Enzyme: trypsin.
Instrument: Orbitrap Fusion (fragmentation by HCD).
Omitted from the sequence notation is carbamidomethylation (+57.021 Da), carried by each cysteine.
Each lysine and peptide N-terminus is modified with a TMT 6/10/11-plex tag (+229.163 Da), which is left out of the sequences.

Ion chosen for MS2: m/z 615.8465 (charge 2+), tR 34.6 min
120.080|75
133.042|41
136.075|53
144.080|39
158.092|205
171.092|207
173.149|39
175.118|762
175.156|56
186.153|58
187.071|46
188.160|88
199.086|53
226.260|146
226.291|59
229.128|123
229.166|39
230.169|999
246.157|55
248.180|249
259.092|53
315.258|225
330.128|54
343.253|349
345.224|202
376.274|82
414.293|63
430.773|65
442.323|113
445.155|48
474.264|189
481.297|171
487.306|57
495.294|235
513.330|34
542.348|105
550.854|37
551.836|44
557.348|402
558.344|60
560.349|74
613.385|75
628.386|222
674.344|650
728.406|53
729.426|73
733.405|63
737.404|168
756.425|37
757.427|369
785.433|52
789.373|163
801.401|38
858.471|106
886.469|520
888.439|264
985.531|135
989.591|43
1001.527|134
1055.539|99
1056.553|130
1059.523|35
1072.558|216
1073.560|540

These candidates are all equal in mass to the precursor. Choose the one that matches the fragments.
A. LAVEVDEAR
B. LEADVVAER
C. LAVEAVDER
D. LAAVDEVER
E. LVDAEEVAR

(E)
Compare the matched b and y ions: 6 for A, 5 for B, 4 for C, 4 for D and 14 for E.

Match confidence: 0.99
Ions assigned: 230.17 (intact tag) | 175.12 (y1) | 674.34 (y6) | 886.47 (b6) | 557.35 (b3) | 757.43 (b5) | 343.25 (b1) | 888.44 (y8) | 315.26 (a1) | 628.39 (b4) | 158.09 (y1-NH3) | 345.22 (y3) | 474.26 (y4) | 789.37 (y7) | 985.53 (b7) | 229.13 (y2-NH3) | 442.32 (b2) | 858.47 (a6) | 246.16 (y2) | 330.13 (internal-AEE) | 259.09 (internal-EE) | 445.16 (internal-DAEE) | 187.07 (internal-DA)